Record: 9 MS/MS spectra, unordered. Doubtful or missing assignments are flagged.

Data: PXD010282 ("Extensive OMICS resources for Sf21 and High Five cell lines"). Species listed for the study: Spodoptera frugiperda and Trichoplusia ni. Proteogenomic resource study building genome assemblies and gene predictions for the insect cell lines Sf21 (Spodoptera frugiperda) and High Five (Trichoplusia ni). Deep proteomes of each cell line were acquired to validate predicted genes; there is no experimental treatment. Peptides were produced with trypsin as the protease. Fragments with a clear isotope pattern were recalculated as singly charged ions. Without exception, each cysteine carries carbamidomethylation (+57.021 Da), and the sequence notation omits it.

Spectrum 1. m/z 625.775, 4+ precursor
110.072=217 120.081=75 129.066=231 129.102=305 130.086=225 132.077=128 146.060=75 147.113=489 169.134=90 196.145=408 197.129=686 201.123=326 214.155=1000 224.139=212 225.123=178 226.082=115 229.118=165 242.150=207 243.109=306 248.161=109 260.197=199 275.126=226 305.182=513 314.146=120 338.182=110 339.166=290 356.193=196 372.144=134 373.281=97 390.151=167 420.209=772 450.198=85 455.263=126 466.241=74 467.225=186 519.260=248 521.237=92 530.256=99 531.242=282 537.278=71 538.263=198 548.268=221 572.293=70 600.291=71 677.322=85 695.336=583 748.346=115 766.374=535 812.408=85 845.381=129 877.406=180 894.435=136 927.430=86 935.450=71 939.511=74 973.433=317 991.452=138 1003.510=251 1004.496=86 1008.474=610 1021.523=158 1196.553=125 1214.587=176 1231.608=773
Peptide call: QPPASGTGAASHDEISESDNESADK
Estimated probability: 0.60
Other contenders: another sequence or form [0.40]
Interpreted peaks: 147.113 [y1+]; 420.209 [y4+]; 275.126 [y5++]; 538.263 [b6+]; 129.102 [y1-H2O+]; 130.086 [y1-NH3+]; 531.242 [y5-H2O+]; 521.237 [b6-NH3+]; 110.072 [immonium H]

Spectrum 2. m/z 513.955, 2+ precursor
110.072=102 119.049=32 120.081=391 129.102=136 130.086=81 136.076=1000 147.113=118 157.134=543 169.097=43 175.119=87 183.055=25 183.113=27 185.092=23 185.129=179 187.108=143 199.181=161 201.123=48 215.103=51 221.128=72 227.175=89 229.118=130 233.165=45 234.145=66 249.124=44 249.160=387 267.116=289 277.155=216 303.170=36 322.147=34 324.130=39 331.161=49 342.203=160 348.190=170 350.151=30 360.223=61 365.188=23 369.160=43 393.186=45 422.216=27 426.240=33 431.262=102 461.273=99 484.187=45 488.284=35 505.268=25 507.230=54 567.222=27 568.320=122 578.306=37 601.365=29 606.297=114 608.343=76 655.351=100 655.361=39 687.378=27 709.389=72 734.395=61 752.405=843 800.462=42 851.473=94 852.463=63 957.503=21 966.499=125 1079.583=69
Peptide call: not identified

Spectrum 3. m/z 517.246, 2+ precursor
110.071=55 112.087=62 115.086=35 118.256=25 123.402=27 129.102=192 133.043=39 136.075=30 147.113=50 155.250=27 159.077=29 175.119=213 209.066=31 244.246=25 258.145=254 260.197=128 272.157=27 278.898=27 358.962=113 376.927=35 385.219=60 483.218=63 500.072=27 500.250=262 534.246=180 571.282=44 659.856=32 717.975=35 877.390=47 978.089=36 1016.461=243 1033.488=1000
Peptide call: RLDDACQR
Estimated probability: 0.80
Other contenders: another sequence or form [0.20]
Interpreted peaks: 175.119 [y1+]; 534.246 [y4+]; 877.390 [y7+]; 385.219 [b3+]; 500.250 [b4+]; 571.282 [b5+]; 483.218 [b4-NH3+]; 1033.488 [precursor+]; 112.087 [immonium R-NH3]; 133.043 [immonium C(cam)]

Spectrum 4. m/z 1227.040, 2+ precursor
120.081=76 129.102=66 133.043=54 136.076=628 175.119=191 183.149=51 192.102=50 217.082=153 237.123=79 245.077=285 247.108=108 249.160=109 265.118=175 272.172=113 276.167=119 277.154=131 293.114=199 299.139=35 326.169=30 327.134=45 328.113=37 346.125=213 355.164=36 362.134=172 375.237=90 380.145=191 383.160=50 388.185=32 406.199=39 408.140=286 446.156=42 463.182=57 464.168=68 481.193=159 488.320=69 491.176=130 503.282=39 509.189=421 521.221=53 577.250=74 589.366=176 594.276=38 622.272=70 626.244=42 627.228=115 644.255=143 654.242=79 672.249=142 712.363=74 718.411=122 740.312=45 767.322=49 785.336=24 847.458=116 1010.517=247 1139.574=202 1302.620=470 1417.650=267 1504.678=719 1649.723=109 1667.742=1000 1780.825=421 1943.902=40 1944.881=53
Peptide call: none found

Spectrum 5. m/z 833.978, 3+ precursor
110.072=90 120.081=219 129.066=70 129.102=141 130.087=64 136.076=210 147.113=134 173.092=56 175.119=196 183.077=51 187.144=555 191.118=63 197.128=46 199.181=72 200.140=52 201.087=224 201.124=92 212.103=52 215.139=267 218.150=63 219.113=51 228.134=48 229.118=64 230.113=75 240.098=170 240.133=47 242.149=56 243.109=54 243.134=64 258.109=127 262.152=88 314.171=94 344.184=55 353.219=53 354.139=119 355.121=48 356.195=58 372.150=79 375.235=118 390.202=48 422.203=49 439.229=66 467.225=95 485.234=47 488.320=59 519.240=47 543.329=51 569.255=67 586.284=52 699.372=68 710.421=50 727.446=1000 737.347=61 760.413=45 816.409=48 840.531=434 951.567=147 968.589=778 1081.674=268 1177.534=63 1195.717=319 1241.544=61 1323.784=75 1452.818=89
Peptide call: no peptide assigned

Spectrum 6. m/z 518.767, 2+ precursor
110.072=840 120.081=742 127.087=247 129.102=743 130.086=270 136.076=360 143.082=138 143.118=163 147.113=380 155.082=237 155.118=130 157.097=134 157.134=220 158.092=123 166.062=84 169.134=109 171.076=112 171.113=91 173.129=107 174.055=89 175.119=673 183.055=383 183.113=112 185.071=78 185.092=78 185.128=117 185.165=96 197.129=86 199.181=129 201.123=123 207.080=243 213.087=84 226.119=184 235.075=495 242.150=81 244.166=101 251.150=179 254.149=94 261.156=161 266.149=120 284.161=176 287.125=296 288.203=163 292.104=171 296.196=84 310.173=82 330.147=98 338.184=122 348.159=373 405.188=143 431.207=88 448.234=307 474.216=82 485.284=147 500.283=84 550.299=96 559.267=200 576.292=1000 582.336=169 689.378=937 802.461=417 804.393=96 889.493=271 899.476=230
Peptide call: M[Oxidation]SLIQCIR
Estimated probability: 0.99
Calculated monoisotopic mass: 1035.5205 Da
Residues the ladder does not order: none
Interpreted peaks: 175.119 [y1+]; 288.203 [y2+]; 448.234 [y3+]; 576.292 [y4+]; 689.378 [y5+]; 802.461 [y6+]; 889.493 [y7+]; 235.075 [b2+]; 348.159 [b3+]; 158.092 [y1-NH3+]; 431.207 [y3-NH3+]; 559.267 [y4-NH3+]; 171.076 [b2-CH4SO+]; 284.161 [b3-CH4SO+]; 330.147 [b3-H2O+]; 207.080 [a2+]

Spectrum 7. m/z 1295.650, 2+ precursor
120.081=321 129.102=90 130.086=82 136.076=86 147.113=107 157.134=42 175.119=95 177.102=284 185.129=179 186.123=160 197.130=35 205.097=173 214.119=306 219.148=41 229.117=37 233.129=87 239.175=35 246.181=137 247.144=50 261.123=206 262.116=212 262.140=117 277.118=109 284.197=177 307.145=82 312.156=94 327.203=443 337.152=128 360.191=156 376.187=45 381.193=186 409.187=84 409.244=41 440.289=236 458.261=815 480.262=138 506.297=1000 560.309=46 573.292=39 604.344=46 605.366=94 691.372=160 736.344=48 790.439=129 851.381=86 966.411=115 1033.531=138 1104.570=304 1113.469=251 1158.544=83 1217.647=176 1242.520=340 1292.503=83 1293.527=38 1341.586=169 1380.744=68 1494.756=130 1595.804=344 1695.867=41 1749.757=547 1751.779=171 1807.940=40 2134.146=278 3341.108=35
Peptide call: not identified

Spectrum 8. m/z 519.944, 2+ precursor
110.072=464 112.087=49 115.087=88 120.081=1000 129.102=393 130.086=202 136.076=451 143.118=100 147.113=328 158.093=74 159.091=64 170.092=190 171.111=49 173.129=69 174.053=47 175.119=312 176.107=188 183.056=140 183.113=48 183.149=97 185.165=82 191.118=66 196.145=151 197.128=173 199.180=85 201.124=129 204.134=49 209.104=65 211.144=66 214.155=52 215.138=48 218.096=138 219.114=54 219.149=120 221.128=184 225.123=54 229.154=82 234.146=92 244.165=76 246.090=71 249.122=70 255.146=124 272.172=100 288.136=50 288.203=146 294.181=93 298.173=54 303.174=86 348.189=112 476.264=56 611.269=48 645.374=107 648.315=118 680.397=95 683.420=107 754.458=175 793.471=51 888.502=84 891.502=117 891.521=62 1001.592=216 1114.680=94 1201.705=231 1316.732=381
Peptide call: unknown

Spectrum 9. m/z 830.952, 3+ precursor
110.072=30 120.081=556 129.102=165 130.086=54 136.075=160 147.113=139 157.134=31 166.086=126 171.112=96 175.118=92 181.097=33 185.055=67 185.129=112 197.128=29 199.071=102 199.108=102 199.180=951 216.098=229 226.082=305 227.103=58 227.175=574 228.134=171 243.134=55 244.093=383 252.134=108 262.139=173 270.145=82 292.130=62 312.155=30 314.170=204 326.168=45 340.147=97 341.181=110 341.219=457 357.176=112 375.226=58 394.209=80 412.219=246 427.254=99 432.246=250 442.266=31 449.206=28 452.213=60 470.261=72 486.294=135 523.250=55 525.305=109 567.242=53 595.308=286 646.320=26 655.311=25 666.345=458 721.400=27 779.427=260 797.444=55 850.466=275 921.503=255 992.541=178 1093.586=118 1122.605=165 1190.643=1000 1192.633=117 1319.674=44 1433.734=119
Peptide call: not identified